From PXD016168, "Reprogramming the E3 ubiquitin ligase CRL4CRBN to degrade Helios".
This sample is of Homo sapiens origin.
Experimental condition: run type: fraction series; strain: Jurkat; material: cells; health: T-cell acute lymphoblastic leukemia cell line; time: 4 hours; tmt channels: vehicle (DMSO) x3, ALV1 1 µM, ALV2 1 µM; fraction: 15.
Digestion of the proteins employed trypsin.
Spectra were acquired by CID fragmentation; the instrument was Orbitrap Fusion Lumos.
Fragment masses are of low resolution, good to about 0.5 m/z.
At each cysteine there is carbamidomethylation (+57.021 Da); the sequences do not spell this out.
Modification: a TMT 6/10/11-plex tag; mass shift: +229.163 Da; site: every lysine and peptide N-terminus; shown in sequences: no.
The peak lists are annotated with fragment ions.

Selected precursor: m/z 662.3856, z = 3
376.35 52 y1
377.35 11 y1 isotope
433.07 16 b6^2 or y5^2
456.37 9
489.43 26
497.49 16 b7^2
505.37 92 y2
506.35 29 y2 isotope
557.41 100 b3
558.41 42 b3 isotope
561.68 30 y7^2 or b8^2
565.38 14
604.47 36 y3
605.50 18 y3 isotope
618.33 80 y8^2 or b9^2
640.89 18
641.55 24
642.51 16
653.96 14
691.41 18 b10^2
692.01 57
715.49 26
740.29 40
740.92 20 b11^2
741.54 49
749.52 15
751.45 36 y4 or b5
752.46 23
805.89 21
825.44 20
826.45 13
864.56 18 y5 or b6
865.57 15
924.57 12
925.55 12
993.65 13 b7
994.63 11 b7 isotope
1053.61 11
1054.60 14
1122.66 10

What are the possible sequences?
* DVIPPLEQLM[Oxidation]VEK [very strong, 99%]

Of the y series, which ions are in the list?
y1, y2 and y3.

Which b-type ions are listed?
b3, b7, b10 and b11.

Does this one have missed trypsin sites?
There are none.

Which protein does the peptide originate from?
Rho GTPase-activating protein 15 (ARHGAP15, Q53QZ3), residues 70 to 82.